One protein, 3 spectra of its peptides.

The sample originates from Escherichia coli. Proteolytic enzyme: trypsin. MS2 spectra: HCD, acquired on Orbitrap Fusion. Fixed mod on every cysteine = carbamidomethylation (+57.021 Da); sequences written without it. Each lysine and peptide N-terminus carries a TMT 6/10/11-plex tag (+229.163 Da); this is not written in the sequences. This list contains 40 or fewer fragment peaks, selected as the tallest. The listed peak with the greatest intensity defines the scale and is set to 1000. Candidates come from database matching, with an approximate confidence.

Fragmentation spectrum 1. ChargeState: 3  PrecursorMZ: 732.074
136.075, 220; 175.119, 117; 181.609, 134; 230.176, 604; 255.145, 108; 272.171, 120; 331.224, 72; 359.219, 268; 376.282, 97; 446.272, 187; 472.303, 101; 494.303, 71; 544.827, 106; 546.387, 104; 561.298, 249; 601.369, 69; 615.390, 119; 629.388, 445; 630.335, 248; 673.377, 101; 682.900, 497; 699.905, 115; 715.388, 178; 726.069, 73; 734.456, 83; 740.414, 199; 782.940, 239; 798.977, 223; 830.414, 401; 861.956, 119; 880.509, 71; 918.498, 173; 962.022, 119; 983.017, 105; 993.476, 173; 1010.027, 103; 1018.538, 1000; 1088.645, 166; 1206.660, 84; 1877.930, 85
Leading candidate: EIGADDYITKPFNPR [firm, 99%]
Assignments: 175.119: y1, 272.171: y2, 630.335: y5, 494.303: y6++, 1088.645: y7, 544.827: y7++, 601.369: y8++, 682.900: y9++, 740.414: y10++, 861.956: y13++, 918.498: y14++, 359.219: b1, 472.303: b2, 715.388: b5, 830.414: b6, 993.476: b7, 782.940: b10++, 962.022: b13++, 255.145: y2-NH3, 331.224: a1, 726.069: p-H2O+++, 136.075: Y immonium

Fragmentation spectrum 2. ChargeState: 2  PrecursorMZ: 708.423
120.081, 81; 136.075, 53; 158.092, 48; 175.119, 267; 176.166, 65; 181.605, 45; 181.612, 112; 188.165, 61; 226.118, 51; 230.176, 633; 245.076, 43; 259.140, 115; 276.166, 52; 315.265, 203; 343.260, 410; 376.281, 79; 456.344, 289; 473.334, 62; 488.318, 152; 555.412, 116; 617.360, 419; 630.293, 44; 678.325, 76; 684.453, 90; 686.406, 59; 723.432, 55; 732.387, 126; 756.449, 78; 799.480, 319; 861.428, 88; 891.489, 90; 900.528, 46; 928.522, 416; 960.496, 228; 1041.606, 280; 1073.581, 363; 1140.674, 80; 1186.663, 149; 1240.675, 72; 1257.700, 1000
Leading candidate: LIVEDELVTR [firm, 99%]
Assignments: 175.119: y1, 276.166: y2, 488.318: y4, 617.360: y5, 732.387: y6, 861.428: y7, 960.496: y8, 1073.581: y9, 343.260: b1, 456.344: b2, 555.412: b3, 684.453: b4, 799.480: b5, 928.522: b6, 1041.606: b7, 1140.674: b8, 158.092: y1-NH3, 259.140: y2-NH3, 315.265: a1, 900.528: a6, 245.076: int ED

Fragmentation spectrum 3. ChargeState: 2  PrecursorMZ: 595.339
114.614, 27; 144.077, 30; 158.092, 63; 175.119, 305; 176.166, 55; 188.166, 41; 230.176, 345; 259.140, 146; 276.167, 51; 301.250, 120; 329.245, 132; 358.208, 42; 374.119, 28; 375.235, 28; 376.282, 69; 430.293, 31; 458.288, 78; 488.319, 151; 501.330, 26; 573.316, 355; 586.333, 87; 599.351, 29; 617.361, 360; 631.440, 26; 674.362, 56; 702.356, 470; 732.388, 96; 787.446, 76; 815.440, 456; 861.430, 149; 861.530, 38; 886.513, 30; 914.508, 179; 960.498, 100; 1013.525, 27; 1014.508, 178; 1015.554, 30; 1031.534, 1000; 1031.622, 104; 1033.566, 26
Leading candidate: VEDELVTR [firm, 99%]
Assignments: 175.119: y1, 276.167: y2, 375.235: y3, 488.319: y4, 617.361: y5, 732.388: y6, 861.430: y7, 329.245: b1, 458.288: b2, 573.316: b3, 702.356: b4, 815.440: b5, 914.508: b6, 1015.554: b7, 158.092: y1-NH3, 259.140: y2-NH3, 358.208: y3-NH3, 599.351: y5-H2O, 430.293: a2, 674.362: a4, 787.446: a5, 886.513: a6, 586.333: p-H2O++, 374.119: int EDE

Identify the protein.
Aerobic respiration control protein ArcA (arcA, P0A9Q3).

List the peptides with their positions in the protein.
LIVEDELVTR (7-16), VEDELVTR (9-16), EIGADDYITKPFNPR (94-108).

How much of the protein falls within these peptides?
25 of 238 residues; coverage 11%.